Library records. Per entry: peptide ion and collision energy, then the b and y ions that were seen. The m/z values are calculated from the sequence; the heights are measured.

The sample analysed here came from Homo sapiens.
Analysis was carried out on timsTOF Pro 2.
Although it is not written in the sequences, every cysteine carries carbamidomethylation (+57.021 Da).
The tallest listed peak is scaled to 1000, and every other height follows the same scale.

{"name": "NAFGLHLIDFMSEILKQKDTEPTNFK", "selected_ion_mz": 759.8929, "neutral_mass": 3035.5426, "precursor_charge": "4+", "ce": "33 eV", "data": [
  {"peak_mz": 294.181, "intensity": 809, "annotation": "y2"},
  {"peak_mz": 333.156, "intensity": 596, "annotation": "b3"},
  {"peak_mz": 390.177, "intensity": 413, "annotation": "b4"},
  {"peak_mz": 476.225, "intensity": 348, "annotation": "y8++"},
  {"peak_mz": 491.261, "intensity": 230, "annotation": "b9++"},
  {"peak_mz": 503.261, "intensity": 409, "annotation": "b5"},
  {"peak_mz": 509.272, "intensity": 461, "annotation": "y4"},
  {"peak_mz": 540.272, "intensity": 591, "annotation": "y9++"},
  {"peak_mz": 564.795, "intensity": 1000, "annotation": "b10++"},
  {"peak_mz": 604.301, "intensity": 522, "annotation": "y10++"},
  {"peak_mz": 606.325, "intensity": 452, "annotation": "y5"},
  {"peak_mz": 630.316, "intensity": 557, "annotation": "b11++"},
  {"peak_mz": 640.320, "intensity": 513, "annotation": "b6"},
  {"peak_mz": 668.349, "intensity": 700, "annotation": "y11++"},
  {"peak_mz": 724.891, "intensity": 578, "annotation": "y12++"},
  {"peak_mz": 735.367, "intensity": 430, "annotation": "y6"},
  {"peak_mz": 738.353, "intensity": 539, "annotation": "b13++"},
  {"peak_mz": 753.404, "intensity": 283, "annotation": "b7"},
  {"peak_mz": 781.433, "intensity": 296, "annotation": "y13++"},
  {"peak_mz": 836.415, "intensity": 583, "annotation": "y7"},
  {"peak_mz": 845.954, "intensity": 669, "annotation": "y14++"},
  {"peak_mz": 851.437, "intensity": 578, "annotation": "b15++"},
  {"peak_mz": 866.488, "intensity": 518, "annotation": "b8"},
  {"peak_mz": 889.470, "intensity": 696, "annotation": "y15++"},
  {"peak_mz": 951.442, "intensity": 409, "annotation": "y8"},
  {"peak_mz": 954.990, "intensity": 417, "annotation": "y16++"},
  {"peak_mz": 979.514, "intensity": 335, "annotation": "b17++"},
  {"peak_mz": 981.515, "intensity": 439, "annotation": "b9"},
  {"peak_mz": 1028.525, "intensity": 430, "annotation": "y17++"},
  {"peak_mz": 1043.561, "intensity": 465, "annotation": "b18++"},
  {"peak_mz": 1079.537, "intensity": 326, "annotation": "y9"},
  {"peak_mz": 1086.038, "intensity": 426, "annotation": "y18++"},
  {"peak_mz": 1101.075, "intensity": 352, "annotation": "b19++"},
  {"peak_mz": 1128.584, "intensity": 552, "annotation": "b10"},
  {"peak_mz": 1142.580, "intensity": 387, "annotation": "y19++"},
  {"peak_mz": 1199.122, "intensity": 813, "annotation": "y20++"},
  {"peak_mz": 1207.595, "intensity": 313, "annotation": "y10"},
  {"peak_mz": 1216.120, "intensity": 352, "annotation": "b21++"},
  {"peak_mz": 1259.624, "intensity": 435, "annotation": "b11"},
  {"peak_mz": 1346.656, "intensity": 304, "annotation": "b12"},
  {"peak_mz": 1475.699, "intensity": 148, "annotation": "b13"}
]}

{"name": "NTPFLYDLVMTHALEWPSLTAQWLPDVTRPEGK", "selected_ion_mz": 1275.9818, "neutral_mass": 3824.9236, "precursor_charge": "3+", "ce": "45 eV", "data": [
  {"peak_mz": 430.230, "intensity": 519, "annotation": "y4"},
  {"peak_mz": 499.767, "intensity": 829, "annotation": "y9++"},
  {"peak_mz": 998.527, "intensity": 513, "annotation": "y9"},
  {"peak_mz": 1041.044, "intensity": 1000, "annotation": "y18++"},
  {"peak_mz": 1063.546, "intensity": 399, "annotation": "b9"},
  {"peak_mz": 1194.586, "intensity": 456, "annotation": "b10"},
  {"peak_mz": 1496.786, "intensity": 152, "annotation": "y13"}
]}

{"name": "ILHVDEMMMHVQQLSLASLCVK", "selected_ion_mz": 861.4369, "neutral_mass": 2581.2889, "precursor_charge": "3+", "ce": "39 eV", "data": [
  {"peak_mz": 246.181, "intensity": 942, "annotation": "y2"},
  {"peak_mz": 495.786, "intensity": 606, "annotation": "y9++"},
  {"peak_mz": 623.845, "intensity": 942, "annotation": "y11++"},
  {"peak_mz": 732.843, "intensity": 817, "annotation": "b12++"},
  {"peak_mz": 796.873, "intensity": 990, "annotation": "b13++"},
  {"peak_mz": 838.413, "intensity": 721, "annotation": "b7"},
  {"peak_mz": 853.415, "intensity": 1000, "annotation": "b14++"},
  {"peak_mz": 877.481, "intensity": 865, "annotation": "y8"},
  {"peak_mz": 953.473, "intensity": 654, "annotation": "b16++"},
  {"peak_mz": 990.565, "intensity": 952, "annotation": "y9"},
  {"peak_mz": 1118.624, "intensity": 875, "annotation": "y10"},
  {"peak_mz": 1246.682, "intensity": 798, "annotation": "y11"},
  {"peak_mz": 1345.751, "intensity": 548, "annotation": "y12"},
  {"peak_mz": 1464.680, "intensity": 625, "annotation": "b12"},
  {"peak_mz": 1592.738, "intensity": 615, "annotation": "b13"}
]}

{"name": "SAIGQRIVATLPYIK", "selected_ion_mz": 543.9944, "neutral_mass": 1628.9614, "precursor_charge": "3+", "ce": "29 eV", "data": [
  {"peak_mz": 423.260, "intensity": 645, "annotation": "y3"},
  {"peak_mz": 520.313, "intensity": 474, "annotation": "y4"},
  {"peak_mz": 633.397, "intensity": 541, "annotation": "y5"},
  {"peak_mz": 679.911, "intensity": 1000, "annotation": "y12++"},
  {"peak_mz": 734.445, "intensity": 674, "annotation": "y6"},
  {"peak_mz": 736.453, "intensity": 978, "annotation": "y13++"},
  {"peak_mz": 805.482, "intensity": 696, "annotation": "y7"},
  {"peak_mz": 904.550, "intensity": 355, "annotation": "y8"}
]}